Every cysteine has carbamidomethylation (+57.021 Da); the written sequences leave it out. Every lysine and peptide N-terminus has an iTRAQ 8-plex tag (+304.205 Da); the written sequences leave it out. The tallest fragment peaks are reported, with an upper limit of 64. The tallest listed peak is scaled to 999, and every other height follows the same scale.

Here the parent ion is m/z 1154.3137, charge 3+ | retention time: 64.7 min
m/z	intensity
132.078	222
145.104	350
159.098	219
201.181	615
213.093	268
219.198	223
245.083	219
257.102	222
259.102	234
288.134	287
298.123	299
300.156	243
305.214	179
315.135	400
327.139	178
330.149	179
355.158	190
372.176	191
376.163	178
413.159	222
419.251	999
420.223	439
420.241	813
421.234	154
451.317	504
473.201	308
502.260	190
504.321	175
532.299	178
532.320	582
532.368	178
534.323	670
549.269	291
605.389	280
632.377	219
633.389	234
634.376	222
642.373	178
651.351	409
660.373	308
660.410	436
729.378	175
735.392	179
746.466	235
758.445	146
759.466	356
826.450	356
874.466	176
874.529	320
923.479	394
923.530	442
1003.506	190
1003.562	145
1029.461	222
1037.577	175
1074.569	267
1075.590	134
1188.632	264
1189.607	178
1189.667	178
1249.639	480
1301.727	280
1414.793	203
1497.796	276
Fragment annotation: 451.317 (y1), 826.450 (y4), 923.530 (y5), 1037.577 (y6), 1249.639 (y8), 419.251 (b1), 660.410 (b3), 759.466 (b4), 1074.569 (b7), 1188.632 (b8), 1414.793 (b10), 1497.796 (b11-H2O), 473.201 (internal-PPYD), 305.214 (intact tag)
Sequence: NIQVDEANLLTWQGLIVPDNPPYDK
Posterior probability: 90%
Other contenders: none
Error: +20.0 ppm
Backbone bonds with an ion: 11 of 24
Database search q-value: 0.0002
Residues whose order the peaks leave open: I2-Q3, D5-A7, T11-V17, P18-D19, P22-D24

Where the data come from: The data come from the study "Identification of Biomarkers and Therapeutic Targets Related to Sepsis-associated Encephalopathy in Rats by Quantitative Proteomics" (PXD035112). This one is from Rattus norvegicus. Experimental condition: strain: Sprague-Dawley; material: whole brain tissue; time: 24 h after surgery; mixed groups: cecal ligation and puncture sepsis and sham surgery. The proteins had been digested by trypsin. Mass spectrometer: TripleTOF 5600.